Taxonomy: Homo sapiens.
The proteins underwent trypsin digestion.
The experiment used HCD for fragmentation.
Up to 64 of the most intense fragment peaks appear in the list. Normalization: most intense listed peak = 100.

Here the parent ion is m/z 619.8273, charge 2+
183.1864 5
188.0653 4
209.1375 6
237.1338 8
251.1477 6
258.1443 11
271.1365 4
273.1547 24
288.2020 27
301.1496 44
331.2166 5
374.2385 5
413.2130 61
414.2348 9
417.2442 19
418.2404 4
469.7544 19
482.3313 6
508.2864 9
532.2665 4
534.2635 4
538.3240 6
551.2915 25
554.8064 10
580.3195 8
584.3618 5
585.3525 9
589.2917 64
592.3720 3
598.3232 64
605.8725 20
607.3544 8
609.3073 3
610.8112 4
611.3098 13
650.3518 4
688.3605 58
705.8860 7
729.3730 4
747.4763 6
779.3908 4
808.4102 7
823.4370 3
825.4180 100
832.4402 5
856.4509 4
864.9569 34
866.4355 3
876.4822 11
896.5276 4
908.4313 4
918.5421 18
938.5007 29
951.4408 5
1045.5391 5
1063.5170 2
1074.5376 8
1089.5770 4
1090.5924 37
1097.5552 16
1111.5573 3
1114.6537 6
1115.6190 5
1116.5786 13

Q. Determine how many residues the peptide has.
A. 11 residues.

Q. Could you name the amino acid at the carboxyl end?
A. R, that is, arginine.

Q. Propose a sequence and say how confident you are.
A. [+43.0058]-SGLIHVGDELR
Est. probability: 0.99

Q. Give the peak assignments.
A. 825.4180 is y7; 589.2917 is y5; 413.2130 is y7(2+); 688.3605 is y6; 301.1496 is b3; 1090.5924 is y10-18; 938.5007 is y8; 288.2020 is y2; 551.2915 is b5; 273.1547 is a3; 417.2442 is y3; 469.7544 is y8(2+); 611.3098 is precursor-17(2+); 554.8064 is y10(2+); 414.2348 is b4; 237.1338 is int(HV); 251.1477 is int(IH); 209.1375 is int(HV-28); 951.4408 is b9; 188.0653 is b2; 532.2665 is y4

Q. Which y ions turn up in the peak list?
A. y2, y3, y4, y5, y6, y7, y8 and y10.

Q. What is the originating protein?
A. MAGUK p55 subfamily member 7 (MPP7, Q5T2T1), residues 176 to 186.

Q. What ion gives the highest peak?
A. mz=825.4180; ion=y7; description=the last 7 residues (HVGDELR), charge 1+

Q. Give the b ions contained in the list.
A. b2, b3, b4, b5 and b9.